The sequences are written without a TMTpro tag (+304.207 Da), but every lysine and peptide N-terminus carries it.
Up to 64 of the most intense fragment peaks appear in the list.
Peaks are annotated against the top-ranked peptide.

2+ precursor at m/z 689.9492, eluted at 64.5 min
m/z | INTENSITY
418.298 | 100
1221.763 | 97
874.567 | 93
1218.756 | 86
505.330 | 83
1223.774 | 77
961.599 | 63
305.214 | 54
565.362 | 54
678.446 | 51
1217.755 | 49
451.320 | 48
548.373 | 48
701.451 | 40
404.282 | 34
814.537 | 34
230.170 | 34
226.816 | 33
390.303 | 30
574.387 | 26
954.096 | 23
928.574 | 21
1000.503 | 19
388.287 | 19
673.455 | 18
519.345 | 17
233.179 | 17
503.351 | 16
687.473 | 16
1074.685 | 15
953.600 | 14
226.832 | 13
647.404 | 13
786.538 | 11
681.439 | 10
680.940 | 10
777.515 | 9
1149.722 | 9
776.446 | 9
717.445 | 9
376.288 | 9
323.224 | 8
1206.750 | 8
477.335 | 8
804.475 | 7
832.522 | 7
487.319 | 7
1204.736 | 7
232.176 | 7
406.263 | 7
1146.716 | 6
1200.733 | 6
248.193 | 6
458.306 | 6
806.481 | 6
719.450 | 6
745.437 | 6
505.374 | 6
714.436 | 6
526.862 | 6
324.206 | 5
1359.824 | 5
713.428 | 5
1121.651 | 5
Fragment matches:
tag ion	305.214
a1	390.303
b1	418.298
y1	451.320
a2	477.335
b2-H2O	487.319
b2	505.330
y2	565.362
a3	574.387
a4	673.455
y3	678.446
p-H2O++	680.940
p-NH3++	681.439
b4	701.451
y4	777.515
a5	786.538
b5	814.537
y5	874.567
b6	928.574
y6	961.599
Top candidate: LSPVLNK
Match confidence: confident, 99%
PTMs: only the fixed ones; Molecular formula: C51[13C]14H113N11[15N]4O16; Precursor mass error: -0.2 ppm; Bond coverage: 6 of 6; Protein: Nucleoside-diphosphate-sugar epimerases (Bd1175, Q6MNR3); Residues: 174-180; Taxon: Bdellovibrio bacteriovorus
Apparently also in the isolation window: TLQEQYPNDTDLLGR, 3+, precursor 689.69. Ions: y4 458.306, b2 519.345, b3 647.404, b4 776.446, y9 1000.503

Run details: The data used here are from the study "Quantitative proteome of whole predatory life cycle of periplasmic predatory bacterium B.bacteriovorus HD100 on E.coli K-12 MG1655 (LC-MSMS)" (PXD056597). The analysed material came from Bdellovibrio bacteriovorus HD100. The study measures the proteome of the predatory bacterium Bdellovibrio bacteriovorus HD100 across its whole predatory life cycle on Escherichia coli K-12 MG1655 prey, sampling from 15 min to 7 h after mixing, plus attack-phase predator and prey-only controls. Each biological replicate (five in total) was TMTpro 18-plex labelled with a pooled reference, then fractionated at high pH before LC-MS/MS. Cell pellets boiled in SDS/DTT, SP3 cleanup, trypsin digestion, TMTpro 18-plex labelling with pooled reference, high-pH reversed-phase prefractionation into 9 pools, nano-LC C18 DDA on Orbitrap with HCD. Recorded for this sample: strain: HD100 and K-12 MG1655; material: cell pellet; genotype: wild type; medium: Ca/HEPES buffer. The proteins underwent trypsin digestion. Which instrument? Orbitrap Fusion Lumos.